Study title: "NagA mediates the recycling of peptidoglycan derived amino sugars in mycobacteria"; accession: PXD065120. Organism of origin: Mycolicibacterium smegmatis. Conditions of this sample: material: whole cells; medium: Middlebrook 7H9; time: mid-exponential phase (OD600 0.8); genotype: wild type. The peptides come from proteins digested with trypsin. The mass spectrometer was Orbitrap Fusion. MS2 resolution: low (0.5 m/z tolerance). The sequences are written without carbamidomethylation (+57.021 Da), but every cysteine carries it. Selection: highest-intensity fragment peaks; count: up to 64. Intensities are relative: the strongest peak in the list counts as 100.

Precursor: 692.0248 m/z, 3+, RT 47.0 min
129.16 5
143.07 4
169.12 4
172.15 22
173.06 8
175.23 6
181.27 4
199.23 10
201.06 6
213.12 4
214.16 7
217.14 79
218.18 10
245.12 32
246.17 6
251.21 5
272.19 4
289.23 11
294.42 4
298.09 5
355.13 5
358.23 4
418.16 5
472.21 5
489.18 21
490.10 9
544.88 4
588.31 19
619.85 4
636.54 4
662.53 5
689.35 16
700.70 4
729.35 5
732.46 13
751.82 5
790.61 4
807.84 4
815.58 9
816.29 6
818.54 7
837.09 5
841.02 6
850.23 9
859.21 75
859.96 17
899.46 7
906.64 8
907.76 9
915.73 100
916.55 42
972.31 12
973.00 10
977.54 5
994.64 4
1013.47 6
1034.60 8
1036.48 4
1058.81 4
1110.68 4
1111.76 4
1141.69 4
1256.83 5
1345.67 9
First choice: MLISQRPTLSEETVAENR
Confidence: 0.99
Mods: none
Formula: C86H148N26O31S
Precursor error: +0.1 ppm
Share of listed intensity explained: 61%
Backbone bonds with an ion: 13 of 17
Source protein: DNA-directed RNA polymerase subunit alpha (rpoA, A0QSL8)
Species: Mycolicibacterium smegmatis
Matched peaks:
175.23	y1
217.14	a2
245.12	b2
272.19	y2-17
289.23	y2
358.23	b3
418.16	y3
472.21	y4-17
489.18	y4
490.10	y4 isotope
588.31	y5
619.85	b11-18^2
689.35	y6
729.35	b6
815.58	y14^2
818.54	y7
850.23	y15-18^2 or y15-17^2
859.21	y15^2
906.64	y16-18^2
915.73	y16^2
972.31	y17^2
1034.60	y9
1345.67	y12